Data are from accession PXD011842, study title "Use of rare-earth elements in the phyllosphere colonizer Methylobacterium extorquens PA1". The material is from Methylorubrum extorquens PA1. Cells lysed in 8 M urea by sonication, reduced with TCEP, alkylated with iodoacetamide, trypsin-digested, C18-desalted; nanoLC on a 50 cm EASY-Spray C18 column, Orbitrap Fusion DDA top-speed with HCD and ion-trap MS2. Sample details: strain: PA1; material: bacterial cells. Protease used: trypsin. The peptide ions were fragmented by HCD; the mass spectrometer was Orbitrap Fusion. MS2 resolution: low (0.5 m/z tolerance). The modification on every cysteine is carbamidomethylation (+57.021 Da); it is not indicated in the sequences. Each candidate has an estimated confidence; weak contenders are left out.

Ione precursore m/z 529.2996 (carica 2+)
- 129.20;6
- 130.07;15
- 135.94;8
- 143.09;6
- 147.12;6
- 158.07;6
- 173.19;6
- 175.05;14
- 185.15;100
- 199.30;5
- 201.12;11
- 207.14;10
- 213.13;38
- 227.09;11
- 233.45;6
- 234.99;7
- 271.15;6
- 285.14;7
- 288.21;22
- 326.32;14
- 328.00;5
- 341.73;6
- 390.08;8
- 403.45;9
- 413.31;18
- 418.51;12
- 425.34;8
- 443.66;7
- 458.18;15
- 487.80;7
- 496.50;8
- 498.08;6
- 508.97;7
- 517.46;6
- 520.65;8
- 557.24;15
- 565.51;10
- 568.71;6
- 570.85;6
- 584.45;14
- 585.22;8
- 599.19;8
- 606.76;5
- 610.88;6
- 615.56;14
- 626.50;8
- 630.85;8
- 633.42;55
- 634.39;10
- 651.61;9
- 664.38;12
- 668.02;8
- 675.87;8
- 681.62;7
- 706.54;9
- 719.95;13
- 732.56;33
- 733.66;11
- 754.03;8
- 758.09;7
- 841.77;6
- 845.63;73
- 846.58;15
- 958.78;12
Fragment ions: y1 +R at 175.05, y2 +L at 288.21, y3 +D at 403.45, y5 +DD at 633.42, y6 +V at 732.56, y7 +L at 845.63, y8 +I at 958.78, b2 +VI at 213.13, b3 +L at 326.32, b4 +V at 425.34, a2 at 185.15, p-H2O 2+ at 520.65, y5 M+1 at 634.39, y6 M+1 at 733.66, y7 M+1 at 846.58
Suggested sequence: VILVDDDLR (confidence 99%)
PTMs: none
Molecular formula: C46H80N12O16
Explained intensity: 50%
Bonds covered: 7 of 8
Precursor neutral mass: 1056.585 Da